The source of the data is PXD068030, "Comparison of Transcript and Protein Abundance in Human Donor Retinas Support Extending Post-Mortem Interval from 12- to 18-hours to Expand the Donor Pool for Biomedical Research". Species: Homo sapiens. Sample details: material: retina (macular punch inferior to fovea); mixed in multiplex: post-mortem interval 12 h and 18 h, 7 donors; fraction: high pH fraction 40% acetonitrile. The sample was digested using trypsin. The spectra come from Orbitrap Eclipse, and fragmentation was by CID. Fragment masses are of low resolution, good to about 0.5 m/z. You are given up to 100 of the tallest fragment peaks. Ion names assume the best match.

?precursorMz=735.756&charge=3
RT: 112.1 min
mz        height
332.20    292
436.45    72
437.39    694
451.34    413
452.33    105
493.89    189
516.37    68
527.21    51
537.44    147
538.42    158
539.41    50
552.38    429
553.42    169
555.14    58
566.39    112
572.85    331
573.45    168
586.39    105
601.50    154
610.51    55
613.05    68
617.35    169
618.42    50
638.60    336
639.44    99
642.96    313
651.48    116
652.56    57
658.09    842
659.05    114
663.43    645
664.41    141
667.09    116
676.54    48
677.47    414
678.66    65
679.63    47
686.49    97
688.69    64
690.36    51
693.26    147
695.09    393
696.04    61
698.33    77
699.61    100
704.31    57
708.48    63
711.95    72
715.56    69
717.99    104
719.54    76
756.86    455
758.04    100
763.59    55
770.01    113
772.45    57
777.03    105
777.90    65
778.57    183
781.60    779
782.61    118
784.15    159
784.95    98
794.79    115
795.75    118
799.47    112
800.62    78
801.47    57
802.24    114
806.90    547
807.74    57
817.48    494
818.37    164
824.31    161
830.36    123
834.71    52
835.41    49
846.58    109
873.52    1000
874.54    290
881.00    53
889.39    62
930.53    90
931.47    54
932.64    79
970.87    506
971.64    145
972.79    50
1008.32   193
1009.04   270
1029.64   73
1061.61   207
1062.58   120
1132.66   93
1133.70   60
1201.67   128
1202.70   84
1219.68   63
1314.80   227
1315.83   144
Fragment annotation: 332.20 y3^2, 437.39 y5^2, 451.34 y1, 452.33 y1+i, 493.89 y6^2, 537.44 y7^2, 566.39 y2, 572.85 y8^2, 601.50 b11-18^2, 610.51 b11^2, 617.35 b5, 618.42 b5+i, 638.60 y9^2, 658.09 b12-18^2, 663.43 y3, 664.41 y3+i, 667.09 b12^2, 695.09 y10^2, 704.31 b6, 715.56 b13^2, 799.47 b7-18, 817.48 b7, 818.37 b7+i, 873.52 y5, 874.54 y5+i, 930.53 b8, 931.47 b8+i, 1061.61 b9, 1062.58 b9+i, 1132.66 b10, 1133.70 b10+i, 1201.67 b11-18, 1202.70 b11-18+i, 1219.68 b11
Rank 1: LEQFVSILMASIPLPDK[+304.2071]
Estimated probability: 99%
PTMs: a TMTpro tag on K17; Molecular formula: C96[13C]7H170N20[15N]2O28S; Bonds covered: 12 of 16; Stretches of unproven order: L1-V5